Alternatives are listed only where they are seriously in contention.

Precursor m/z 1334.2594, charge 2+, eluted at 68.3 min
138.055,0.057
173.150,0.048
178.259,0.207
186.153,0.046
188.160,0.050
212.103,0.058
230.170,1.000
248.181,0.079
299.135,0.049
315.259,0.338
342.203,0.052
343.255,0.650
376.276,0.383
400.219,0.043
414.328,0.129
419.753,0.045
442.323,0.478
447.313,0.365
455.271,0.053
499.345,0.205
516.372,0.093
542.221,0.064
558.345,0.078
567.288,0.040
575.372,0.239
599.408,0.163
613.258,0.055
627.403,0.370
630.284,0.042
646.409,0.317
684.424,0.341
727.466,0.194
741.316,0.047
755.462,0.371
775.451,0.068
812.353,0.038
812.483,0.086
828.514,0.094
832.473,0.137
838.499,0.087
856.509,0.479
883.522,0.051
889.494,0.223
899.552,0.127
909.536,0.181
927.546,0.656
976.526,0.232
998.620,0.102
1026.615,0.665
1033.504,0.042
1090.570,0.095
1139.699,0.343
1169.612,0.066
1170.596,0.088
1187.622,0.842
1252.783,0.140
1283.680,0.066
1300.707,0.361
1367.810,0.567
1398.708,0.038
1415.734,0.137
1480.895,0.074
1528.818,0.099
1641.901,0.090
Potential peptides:
1) (+229.16)-LVGQGATAVLLDLPNSGGEAQAK(+229.16) (confident, 99%)
Mods: a TMT 6/10/11-plex tag on the N-terminus and a TMT 6/10/11-plex tag on K23 | Elemental formula: C111[13C]8H201N29[15N]2O37 | Precursor error: +1.3 ppm | Explained intensity: 91% | Backbone bonds with an ion: 22 of 22 | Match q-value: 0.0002 | Observed mass: 2666.504 Da | Order not shown by the fragments: none
Peak identities:
138.055,0.057 [?]
173.150,0.048 [?]
178.259,0.207 [?]
186.153,0.046 [?]
188.160,0.050 [?]
212.103,0.058 [internal-PN]
230.170,1.000 [intact tag]
248.181,0.079 [?]
299.135,0.049 [internal-PNS]
315.259,0.338 [a1]
342.203,0.052 [internal-LLD]
343.255,0.650 [b1]
376.276,0.383 [y1]
400.219,0.043 [?]
414.328,0.129 [a2]
419.753,0.045 [?]
442.323,0.478 [b2]
447.313,0.365 [y2]
455.271,0.053 [?]
499.345,0.205 [b3]
516.372,0.093 [?]
542.221,0.064 [internal-PNSGGE]
558.345,0.078 [y3-NH3]
567.288,0.040 [?]
575.372,0.239 [y3]
599.408,0.163 [a4]
613.258,0.055 [?]
627.403,0.370 [b4]
630.284,0.042 [?]
646.409,0.317 [y4]
684.424,0.341 [b5]
727.466,0.194 [a6]
741.316,0.047 [?]
755.462,0.371 [b6]
775.451,0.068 [y5]
812.353,0.038 [?]
812.483,0.086 [?]
828.514,0.094 [a7]
832.473,0.137 [y6]
838.499,0.087 [b7-H2O]
856.509,0.479 [b7]
883.522,0.051 [?]
889.494,0.223 [y7]
899.552,0.127 [a8]
909.536,0.181 [b8-H2O]
927.546,0.656 [b8]
976.526,0.232 [y8]
998.620,0.102 [a9]
1026.615,0.665 [b9]
1033.504,0.042 [?]
1090.570,0.095 [y9]
1139.699,0.343 [b10]
1169.612,0.066 [y10-H2O]
1170.596,0.088 [y10-NH3]
1187.622,0.842 [y10]
1252.783,0.140 [b11]
1283.680,0.066 [y11-NH3]
1300.707,0.361 [y11]
1367.810,0.567 [b12]
1398.708,0.038 [y12-NH3]
1415.734,0.137 [y12]
1480.895,0.074 [b13]
1528.818,0.099 [y13]
1641.901,0.090 [y14]

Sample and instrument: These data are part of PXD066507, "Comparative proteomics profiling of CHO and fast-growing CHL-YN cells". Species sampled: Cricetulus griseus. The sample: tmt channels: CHO-K1-IgG cells, CHL-YN-IgG cells, lung tissue (triplicates); fraction: 12. The protease used was trypsin. Measured on Orbitrap Fusion Lumos (HCD).